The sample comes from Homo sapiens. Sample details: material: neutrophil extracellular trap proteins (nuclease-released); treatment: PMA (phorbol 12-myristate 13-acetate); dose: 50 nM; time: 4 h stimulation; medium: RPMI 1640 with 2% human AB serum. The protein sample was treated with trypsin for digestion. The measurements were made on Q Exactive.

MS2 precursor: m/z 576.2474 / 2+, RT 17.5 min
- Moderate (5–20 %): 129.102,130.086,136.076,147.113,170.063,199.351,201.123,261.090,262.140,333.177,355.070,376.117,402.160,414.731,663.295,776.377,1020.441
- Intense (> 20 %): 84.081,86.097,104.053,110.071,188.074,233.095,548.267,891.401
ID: MEDLDTNADK
Reliability: very high
Alternative assignments: none
Mods: none | Calculated mass: 1150.4812 Da | Mass error: -0.8 ppm | Matched intensity: 78% | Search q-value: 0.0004 | Termini: one end was not made by the enzyme
Peaks accounted for:
y1 147.113
y2 262.140
y3 333.177
y5 548.267
y6 663.295
y7 776.377
y8 891.401
y9 1020.441
b2 261.090
b3 376.117
y1-H2O 129.102
y1-NH3 130.086
a2 233.095
int DTNA 402.160
immonium K-NH3 84.081
immonium L/I 86.097
immonium M 104.053